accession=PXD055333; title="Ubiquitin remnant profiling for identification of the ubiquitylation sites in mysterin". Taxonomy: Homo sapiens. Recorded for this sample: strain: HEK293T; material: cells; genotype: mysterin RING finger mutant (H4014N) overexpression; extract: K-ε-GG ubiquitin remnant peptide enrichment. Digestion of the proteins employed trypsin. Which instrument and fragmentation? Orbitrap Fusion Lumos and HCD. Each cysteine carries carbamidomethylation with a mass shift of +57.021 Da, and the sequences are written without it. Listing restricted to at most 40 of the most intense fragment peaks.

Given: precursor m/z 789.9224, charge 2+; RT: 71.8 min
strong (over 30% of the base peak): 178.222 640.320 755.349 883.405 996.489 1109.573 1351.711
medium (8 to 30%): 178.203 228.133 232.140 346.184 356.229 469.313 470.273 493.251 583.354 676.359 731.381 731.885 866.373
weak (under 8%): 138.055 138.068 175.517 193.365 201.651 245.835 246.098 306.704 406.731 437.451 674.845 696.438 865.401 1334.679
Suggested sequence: VQK(gg)LLQDFFNGR (almost certain, 99%)
Elemental formula: C71H111N21O20
Calculated mass: 1577.8314 Da
Mass error: -0.7 ppm
Bonds covered: 9 of 11
Protein's organism: Homo sapiens
Order not fixed by the main ion series: V1-Q2, G11-R12
Ions assigned:
232.140  y2
346.184  y3
493.251  y4
640.320  y5
755.349  y6
883.405  y7
996.489  y8
1109.573  y9
1351.711  y10
676.359  y10 2+
228.133  b2
470.273  b3
583.354  b4
696.438  b5
865.401  y7-H2O
866.373  y7-NH3
1334.679  y10-NH3
731.381  y11-H2O 2+
356.229  int. K(gg)L
469.313  int. K(gg)LL
731.885  y11-H2O 2+ isotope